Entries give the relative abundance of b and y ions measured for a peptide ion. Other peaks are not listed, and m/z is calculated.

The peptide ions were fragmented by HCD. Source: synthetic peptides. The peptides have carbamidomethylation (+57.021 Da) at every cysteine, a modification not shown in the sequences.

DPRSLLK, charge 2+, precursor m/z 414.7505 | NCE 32
357.237(999) [y6^2]
147.113(163) [y1]
260.197(26) [y2]
569.304(25) [b5]
682.388(12) [b6]
456.220(7) [b4]
460.313(7) [y4]
616.414(7) [y5]
308.711(3) [y5^2]
285.156(2) [b5^2]
369.188(2) [b3]
373.281(1) [y3]
341.698(1) [b6^2]
228.614(1) [b4^2]

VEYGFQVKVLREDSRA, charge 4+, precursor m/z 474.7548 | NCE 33
752.915(999) [y13^2]
556.634(826) [y14^3]
586.841(773) [y10^2]
650.870(746) [y11^2]
333.188(637) [y3]
502.279(627) [y13^3]
537.307(519) [y9^2]
724.404(317) [y12^2]
229.118(310) [b2]
483.272(293) [y12^3]
724.898(202) [b12^2]
483.601(191) [b12^3]
473.259(187) [y8^2]
550.954(90) [b14^3]
423.725(69) [y7^2]
599.648(62) [y15^3]
434.249(50) [y11^3]
834.447(34) [y14^2]
577.258(32) [y5]
448.215(31) [y4]
367.183(18) [y6^2]
602.988(11) [b15^3]
246.156(8) [y2]

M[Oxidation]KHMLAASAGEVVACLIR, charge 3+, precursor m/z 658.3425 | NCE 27
731.423(999) [y6]
632.355(879) [y5]
572.268(709) [b11^2]
658.853(611) [y13^2]
621.802(478) [b12^2]
830.492(413) [y7]
1016.556(359) [y9]
561.318(309) [y4]
671.336(219) [b13^2]
1143.529(188) [b11]
507.747(168) [b10^2]
959.534(155) [y8]
443.717(144) [b8^2]
479.236(129) [b9^2]
175.119(125) [y1]
799.395(110) [b7]
957.464(95) [b9]
288.203(92) [y2]
886.427(91) [b8]
728.358(74) [b6]
657.321(70) [b5]
400.201(69) [b7^2]
1087.593(69) [y10]
1014.486(62) [b10]
706.855(62) [b14^2]
401.287(40) [y3]
366.215(38) [y6^2]
843.412(35) [b16^2]
1242.597(35) [b12]
1174.625(33) [y11]
415.749(28) [y7^2]
316.681(21) [y5^2]

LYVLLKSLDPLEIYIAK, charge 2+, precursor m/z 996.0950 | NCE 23
946.561(999) [y8]
1261.704(937) [y11]
1045.629(928) [b9]
489.307(590) [b4]
602.391(566) [b5]
376.223(552) [b3]
1389.799(505) [y12]
1061.588(439) [y9]
494.297(282) [y4]
692.908(257) [b12^2]
1174.672(244) [y10]
817.518(238) [b7]
277.155(234) [b2]
218.150(231) [y2]
830.982(203) [b14^2]
1502.883(198) [y13]
808.487(189) [y14^2]
858.021(185) [y15^2]
749.450(180) [b13^2]
930.602(174) [b8]
730.486(173) [b6]
1497.893(162) [b13]
147.113(147) [y1]
695.403(137) [y12^2]
751.945(131) [y13^2]
331.234(121) [y3]
1384.809(107) [b12]
607.381(96) [y5]
887.524(88) [b15^2]
736.424(75) [y6]
939.553(73) [y16^2]
1774.040(72) [b15]
1615.967(70) [y14]
1660.956(67) [b14]

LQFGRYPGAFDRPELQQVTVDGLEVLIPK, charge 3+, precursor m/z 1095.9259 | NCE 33
244.166(999) [y2]
1209.614(462) [b21^2]
1359.188(457) [b24^2]
1238.124(398) [b22^2]
1465.264(350) [b26^2]
1522.814(319) [y27^2]
1521.806(214) [b27^2]
1052.042(178) [b18^2]
1408.712(170) [b12]
1408.722(170) [b25^2]
1102.566(145) [b19^2]
1002.508(140) [b17^2]
1152.100(132) [b20^2]
147.113(122) [y1]
1294.666(120) [b23^2]
1252.611(113) [b11]
938.479(111) [b16^2]
357.250(84) [y3]
874.449(43) [b15^2]
242.150(37) [b2]
704.860(36) [b12^2]
470.334(28) [y4]
817.907(26) [b14^2]
765.404(24) [b6]
602.341(19) [b5]
569.402(13) [y5]

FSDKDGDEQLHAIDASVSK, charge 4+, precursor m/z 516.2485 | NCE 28
638.973(999) [y18^3]
609.962(272) [y17^3]
571.620(90) [y16^3]
792.879(78) [y15^2]
234.145(73) [y2]
235.108(65) [b2]
606.309(65) [y6]
790.430(58) [y8]
464.248(54) [y9^2]
649.341(52) [y12^2]
147.113(46) [y1]
491.282(42) [y5]
520.790(42) [y10^2]
735.365(40) [y14^2]
719.393(40) [y7]
448.534(36) [b12^3]
420.245(34) [y4]
424.855(34) [b11^3]
584.820(25) [y11^2]
786.352(25) [b14^2]
333.213(20) [y3]
672.297(20) [b12^2]
383.156(18) [b7^2]
524.571(17) [b14^3]
927.489(14) [y9]
865.387(13) [b16^2]
765.305(12) [b7]
821.871(12) [b15^2]
447.677(11) [b8^2]
478.230(10) [b4]
706.854(9) [y13^2]
210.626(8) [y4^2]
297.132(5) [b5^2]

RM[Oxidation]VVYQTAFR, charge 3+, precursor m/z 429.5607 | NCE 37
403.212(999) [b3]
502.281(953) [b4]
494.272(911) [y4]
175.119(616) [y1]
304.144(453) [b2]
393.224(431) [y3]
322.187(318) [y2]
622.331(274) [y5]
665.344(227) [b5]
785.394(126) [y6]
152.576(64) [b2^2]
793.403(23) [b6]
333.176(12) [b5^2]
251.644(11) [b4^2]

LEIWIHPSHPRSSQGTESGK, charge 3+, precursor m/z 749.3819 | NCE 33
727.853(999) [y14^2]
243.134(591) [b2]
796.382(477) [y15^2]
356.218(263) [b3]
852.924(261) [y16^2]
542.297(213) [b4]
945.964(211) [y17^2]
1454.698(149) [y14]
291.166(144) [y3]
679.326(130) [y13^2]
1133.555(121) [y11]
147.113(120) [y1]
1002.506(94) [y18^2]
792.440(91) [b6]
635.810(81) [y12^2]
204.134(71) [y2]
567.281(65) [y11^2]
1357.646(34) [y13]
1270.613(25) [y12]
578.278(20) [y6]